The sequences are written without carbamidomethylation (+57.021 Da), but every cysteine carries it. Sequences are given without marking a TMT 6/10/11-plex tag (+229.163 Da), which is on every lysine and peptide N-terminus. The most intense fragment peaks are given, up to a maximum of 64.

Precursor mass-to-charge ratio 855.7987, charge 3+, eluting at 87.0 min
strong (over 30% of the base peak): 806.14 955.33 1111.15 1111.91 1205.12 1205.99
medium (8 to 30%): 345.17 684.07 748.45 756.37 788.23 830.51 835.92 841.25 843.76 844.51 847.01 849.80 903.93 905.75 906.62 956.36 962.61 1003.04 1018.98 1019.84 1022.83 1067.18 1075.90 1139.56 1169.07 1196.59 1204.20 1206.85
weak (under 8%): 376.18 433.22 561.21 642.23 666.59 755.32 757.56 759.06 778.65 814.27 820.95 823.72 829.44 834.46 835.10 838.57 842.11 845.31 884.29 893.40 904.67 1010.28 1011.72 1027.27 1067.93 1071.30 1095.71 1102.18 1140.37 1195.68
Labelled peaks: 755.32 = y6, 955.33 = y8, 903.93 = y13 2+, 1111.15 = y17 2+, 345.17 = b1, 684.07 = b8 2+, 748.45 = b9 2+, 806.14 = b10 2+, 841.25 = b11 2+, 905.75 = b12 2+, 962.61 = b13 2+, 1018.98 = b14 2+, 1075.90 = b15 2+, 1139.56 = b16 2+, 1196.59 = b17 2+, 1003.04 = y15-H2O 2+, 849.80 = parent-H2O 3+, 956.36 = y8 M+1
Potential peptides:
* DPTSESYKEDAELLLQIR (prob. 0.99)
Modified residues: only the fixed ones
Mass error: +0.1 ppm
Explained intensity: 49%
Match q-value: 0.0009
Protein's organism: Mus musculus
Observed mass: 2564.374 Da

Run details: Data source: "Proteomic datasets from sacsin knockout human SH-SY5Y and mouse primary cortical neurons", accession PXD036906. The sample analysed here came from Mus musculus. Digestion enzyme: trypsin. For these spectra the fragmentation method was CID. Fragment m/z values are accurate only to about 0.5.